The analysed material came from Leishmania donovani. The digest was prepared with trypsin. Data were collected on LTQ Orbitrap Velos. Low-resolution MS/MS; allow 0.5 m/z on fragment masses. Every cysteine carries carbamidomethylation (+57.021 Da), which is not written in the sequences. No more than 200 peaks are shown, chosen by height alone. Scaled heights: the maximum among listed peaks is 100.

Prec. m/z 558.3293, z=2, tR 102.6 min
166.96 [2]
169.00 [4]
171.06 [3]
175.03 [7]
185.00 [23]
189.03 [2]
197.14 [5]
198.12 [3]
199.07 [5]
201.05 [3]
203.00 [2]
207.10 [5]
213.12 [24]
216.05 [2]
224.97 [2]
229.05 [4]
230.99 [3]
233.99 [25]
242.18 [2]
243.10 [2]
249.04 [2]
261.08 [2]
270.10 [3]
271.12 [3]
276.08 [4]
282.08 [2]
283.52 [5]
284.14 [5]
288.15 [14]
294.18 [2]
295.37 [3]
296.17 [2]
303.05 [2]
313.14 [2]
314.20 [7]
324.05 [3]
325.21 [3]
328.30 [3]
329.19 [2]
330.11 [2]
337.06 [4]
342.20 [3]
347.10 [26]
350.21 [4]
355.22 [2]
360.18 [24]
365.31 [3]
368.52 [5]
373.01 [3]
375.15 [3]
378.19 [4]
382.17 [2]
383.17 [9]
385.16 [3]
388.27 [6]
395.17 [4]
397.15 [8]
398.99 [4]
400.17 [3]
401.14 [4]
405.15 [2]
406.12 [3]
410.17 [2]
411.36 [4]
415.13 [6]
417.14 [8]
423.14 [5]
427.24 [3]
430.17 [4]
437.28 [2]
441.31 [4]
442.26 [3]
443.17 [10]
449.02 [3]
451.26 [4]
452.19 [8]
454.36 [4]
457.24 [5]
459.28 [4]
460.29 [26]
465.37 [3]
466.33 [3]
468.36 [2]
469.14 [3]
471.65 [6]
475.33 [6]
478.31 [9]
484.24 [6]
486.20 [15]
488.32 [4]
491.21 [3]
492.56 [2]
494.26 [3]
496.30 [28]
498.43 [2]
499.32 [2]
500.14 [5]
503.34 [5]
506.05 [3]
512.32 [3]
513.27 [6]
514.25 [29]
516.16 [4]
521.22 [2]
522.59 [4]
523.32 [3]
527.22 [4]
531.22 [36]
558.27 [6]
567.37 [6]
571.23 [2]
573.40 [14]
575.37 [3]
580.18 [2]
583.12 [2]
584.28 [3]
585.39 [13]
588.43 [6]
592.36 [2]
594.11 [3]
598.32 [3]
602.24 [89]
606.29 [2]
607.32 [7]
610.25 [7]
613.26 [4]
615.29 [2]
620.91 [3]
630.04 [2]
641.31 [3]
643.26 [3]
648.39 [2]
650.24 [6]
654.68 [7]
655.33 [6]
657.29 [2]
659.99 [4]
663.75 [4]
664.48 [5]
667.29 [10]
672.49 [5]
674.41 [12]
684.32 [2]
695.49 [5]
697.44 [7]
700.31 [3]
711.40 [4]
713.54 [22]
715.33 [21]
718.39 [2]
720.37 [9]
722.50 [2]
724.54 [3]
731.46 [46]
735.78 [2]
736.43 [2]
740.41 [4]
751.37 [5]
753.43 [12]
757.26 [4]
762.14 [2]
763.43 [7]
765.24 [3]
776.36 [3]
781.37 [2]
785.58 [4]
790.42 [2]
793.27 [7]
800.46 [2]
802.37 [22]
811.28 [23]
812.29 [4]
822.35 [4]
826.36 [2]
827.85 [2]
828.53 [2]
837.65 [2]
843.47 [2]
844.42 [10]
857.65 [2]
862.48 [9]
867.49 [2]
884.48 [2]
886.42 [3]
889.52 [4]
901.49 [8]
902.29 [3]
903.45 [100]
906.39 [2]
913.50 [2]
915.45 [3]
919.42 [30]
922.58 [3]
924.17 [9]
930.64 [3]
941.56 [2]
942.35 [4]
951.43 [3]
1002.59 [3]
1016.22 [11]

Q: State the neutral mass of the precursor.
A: It is 1114.644 Da, since (m/z − 1.00728) × 2 gives that value.

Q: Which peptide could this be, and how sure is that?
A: {"IVTSLANELR": "very strong"}

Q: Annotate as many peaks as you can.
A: 903.45 y8, 602.24 y5, 531.22 y4, 514.25 b5, 496.30 b5-H2O, 213.12 b2, 811.28 b8-NH3, 185.00 a2, 802.37 y7, 715.33 y6, 288.15 y2, 585.39 b6, 383.17 b4-H2O, 452.19 y8 2+, 417.14 y3, 314.20 b3, 175.03 y1, 401.14 b4, 812.29 b8-NH3 M+1, 584.28 y5-H2O, 941.56 b9

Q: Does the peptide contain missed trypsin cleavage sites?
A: No missed sites.

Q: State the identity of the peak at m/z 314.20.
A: The peak at m/z 314.20 is assigned to b3, which represents the first 3 residues (IVT), charge 1+.

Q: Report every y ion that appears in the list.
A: y1, y2, y3, y4, y5, y6, y7 and y8.

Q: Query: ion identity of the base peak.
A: m/z 903.45 represents y8, namely the last 8 residues (TSLANELR), charge 1+.